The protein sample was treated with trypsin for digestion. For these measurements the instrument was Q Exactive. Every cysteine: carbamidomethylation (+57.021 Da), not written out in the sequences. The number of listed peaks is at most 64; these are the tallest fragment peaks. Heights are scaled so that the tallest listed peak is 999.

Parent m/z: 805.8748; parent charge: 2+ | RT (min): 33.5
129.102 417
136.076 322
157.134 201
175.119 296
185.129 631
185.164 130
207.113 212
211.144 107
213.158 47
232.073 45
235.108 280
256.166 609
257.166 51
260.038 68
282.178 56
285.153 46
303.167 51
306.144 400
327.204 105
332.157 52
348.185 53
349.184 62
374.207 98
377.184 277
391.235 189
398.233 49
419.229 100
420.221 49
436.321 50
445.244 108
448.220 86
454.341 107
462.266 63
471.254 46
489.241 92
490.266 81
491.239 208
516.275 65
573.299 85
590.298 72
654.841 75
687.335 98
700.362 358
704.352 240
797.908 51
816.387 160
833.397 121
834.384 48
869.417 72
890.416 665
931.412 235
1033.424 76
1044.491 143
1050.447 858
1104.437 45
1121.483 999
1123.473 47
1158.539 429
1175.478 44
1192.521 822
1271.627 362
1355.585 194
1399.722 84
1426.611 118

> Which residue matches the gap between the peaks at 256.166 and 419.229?
Gap of 163.063 observed, consistent with residue mass 163.063 for tyrosine (Y).

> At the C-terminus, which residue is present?
Arginine, written R.

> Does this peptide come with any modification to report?
No modifications to list.

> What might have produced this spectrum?
#1 LAAYAACGENVNAMR | near certain

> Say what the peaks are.
175.119 -> y1 +R, 491.239 -> y4 +NAM, 704.352 -> y6 +NV, 833.397 -> y7 +E, 890.416 -> y8 +G, 1050.447 -> y9 +C, 1121.483 -> y10 +A, 1192.521 -> y11 +A, 1355.585 -> y12 +Y, 1426.611 -> y13 +A, 185.129 -> b2 +LA, 256.166 -> b3 +A, 419.229 -> b4 +Y, 490.266 -> b5 +A, 1033.424 -> y9-NH3, 157.134 -> a2, 391.235 -> a4, 207.113 -> internal AY-CO, 235.108 -> internal AY, 306.144 -> internal AAY, 377.184 -> internal AAYA, 136.076 -> imm(Y)
Likely co-fragmented peptide: IVKLNIDENPETAR/2 at m/z 806.44, with 213.158 -> b2, 454.341 -> b4, 573.299 -> y5, 816.387 -> y7, 931.412 -> y8, 1044.491 -> y9, 1158.539 -> y10, 1271.627 -> y11, 1399.722 -> y12